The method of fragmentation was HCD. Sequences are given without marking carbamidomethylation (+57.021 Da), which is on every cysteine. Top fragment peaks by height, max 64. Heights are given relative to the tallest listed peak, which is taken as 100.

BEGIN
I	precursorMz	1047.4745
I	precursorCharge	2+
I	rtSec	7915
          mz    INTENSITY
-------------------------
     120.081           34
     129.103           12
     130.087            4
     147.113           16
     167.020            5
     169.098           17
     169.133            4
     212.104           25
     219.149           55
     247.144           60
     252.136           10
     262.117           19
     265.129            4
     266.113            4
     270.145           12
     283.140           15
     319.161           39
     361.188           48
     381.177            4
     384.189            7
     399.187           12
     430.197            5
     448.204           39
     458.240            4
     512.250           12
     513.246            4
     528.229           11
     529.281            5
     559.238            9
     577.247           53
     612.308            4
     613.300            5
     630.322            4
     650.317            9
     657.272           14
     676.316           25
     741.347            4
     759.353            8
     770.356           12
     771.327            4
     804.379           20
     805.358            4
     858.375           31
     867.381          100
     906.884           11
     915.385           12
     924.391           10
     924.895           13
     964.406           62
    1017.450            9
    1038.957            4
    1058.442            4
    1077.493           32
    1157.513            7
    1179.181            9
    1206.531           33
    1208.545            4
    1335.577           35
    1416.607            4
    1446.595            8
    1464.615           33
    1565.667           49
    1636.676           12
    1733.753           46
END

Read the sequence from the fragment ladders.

A precursor at m/z 1047.4745 with charge 2+ means a neutral mass of 2092.934 Da.

With water plus a proton (19.018) as the starting point, the y ladder from the C-terminus reads:
y1 147.113: +128.095 = K
y3 319.161: +172.048 = possibly D + G
y4 448.204: +129.043 = E
y5 577.247: +129.043 = E
y6 676.316: +99.069 = V
y7 804.379: +128.063 = Q
y8 964.406: +160.027 = C(+57.02)
y9 1077.493: +113.087 = L/I
y10 1206.531: +129.038 = E
y11 1335.577: +129.046 = E
y12 1464.615: +129.038 = E
y13 1565.667: +101.052 = T
y15 1733.753: +168.086 = possibly A + P
Step from the final y ion to the whole peptide (MH+): 360.19 = an unassigned stretch

b ladder as read from the N-terminus, with a proton (1.007) as the base:
b2 247.144: +246.137 = possibly F + V
b3 361.188: +114.044 = N
b4 458.240: +97.052 = P
b5 529.281: +71.041 = A
b6 630.322: +101.041 = T
b 1017.450: +387.128 = an unassigned stretch

Result: <246.137>NPATEEELCQVEE<172.048>K, incomplete where a mass is shown. Read L as L or I.

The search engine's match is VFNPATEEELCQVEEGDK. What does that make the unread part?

246.137 = VF (calculated 246.137)
172.048 = GD (calculated 172.048)
Peptide mass: 2092.926 Da (calculated).

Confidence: 0.99
Marked peaks:
147.113: y1 +K
319.161: y3 +GD
448.204: y4 +E
577.247: y5 +E
676.316: y6 +V
804.379: y7 +Q
964.406: y8 +C
1077.493: y9 +L
1206.531: y10 +E
1335.577: y11 +E
1464.615: y12 +E
1565.667: y13 +T
1733.753: y15 +PA
867.381: y15(2+)
247.144: b2 +VF
361.188: b3 +N
458.240: b4 +P
529.281: b5 +A
630.322: b6 +T
1017.450: b9 +EEE
129.103: y1-18
130.087: y1-17
430.197: y4-18
559.238: y5-18
1446.595: y12-18
858.375: y15-18(2+)
512.250: b5-17
612.308: b6-18
613.300: b6-17
219.149: a2
1038.957: p-17(2+)
169.098: int. PA
212.104: int. NP
252.136: int. PAT-18
262.117: int. FN
270.145: int. PAT
283.140: int. NPA
384.189: int. NPAT
399.187: int. PATE
528.229: int. PATEE
657.272: int. PATEEE
120.081: F immonium